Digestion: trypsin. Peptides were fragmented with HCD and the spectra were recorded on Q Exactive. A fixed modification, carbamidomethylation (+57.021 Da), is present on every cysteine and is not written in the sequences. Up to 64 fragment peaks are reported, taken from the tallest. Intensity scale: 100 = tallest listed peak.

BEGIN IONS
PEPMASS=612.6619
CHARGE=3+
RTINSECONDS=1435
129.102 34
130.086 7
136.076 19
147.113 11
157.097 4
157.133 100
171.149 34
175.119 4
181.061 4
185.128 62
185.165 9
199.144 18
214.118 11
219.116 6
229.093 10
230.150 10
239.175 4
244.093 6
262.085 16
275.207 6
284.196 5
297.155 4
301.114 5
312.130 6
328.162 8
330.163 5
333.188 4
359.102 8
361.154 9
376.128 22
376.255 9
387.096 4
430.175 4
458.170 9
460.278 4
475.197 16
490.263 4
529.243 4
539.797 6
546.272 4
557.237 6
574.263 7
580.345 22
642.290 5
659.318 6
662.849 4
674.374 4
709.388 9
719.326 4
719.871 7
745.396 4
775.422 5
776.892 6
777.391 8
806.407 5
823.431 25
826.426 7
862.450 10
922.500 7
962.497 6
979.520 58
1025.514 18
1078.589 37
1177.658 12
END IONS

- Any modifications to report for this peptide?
  Yes, report oxidation on M6.

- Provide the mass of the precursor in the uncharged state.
  Applying (m/z − 1.00728) × 3 yields 1834.964 Da.

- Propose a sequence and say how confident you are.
  ALVNNM[Oxidation]VVGVNEGFTKK
Confidence: 99%
Other possibilities: -

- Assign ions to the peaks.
  147.113: y1, 275.207: y2, 376.255: y3, 580.345: y5, 709.388: y6, 823.431: y7, 922.500: y8, 979.520: y9, 490.263: y9 2+, 1078.589: y10, 539.797: y10 2+, 1177.658: y11, 662.849: y12 2+, 719.871: y13 2+, 776.892: y14 2+, 826.426: y15 2+, 185.128: b2, 284.196: b3, 659.318: b6, 129.102: y1-H2O, 130.086: y1-NH3, 806.407: y7-NH3, 962.497: y9-NH3, 642.290: b6-NH3, 157.133: a2, 157.097: int(VG), 214.118: int(VN), 229.093: int(NN), 230.150: int(TK), 244.093: int(NE), 262.085: int(NM[Oxidation]), 301.114: int(NEG), 328.162: int(VNN), 361.154: int(NM[Oxidation]V), 376.128: int(NNM[Oxidation]), 475.197: int(VNNM[Oxidation]), 777.391: y14 2+ M+1
Probably mixed in: VVYSTVDAIEK, 2+, precursor 612.33. Ions: 199.144: b2, 460.278: y4, 674.374: y6, 775.422: y7, 862.450: y8, 1025.514: y9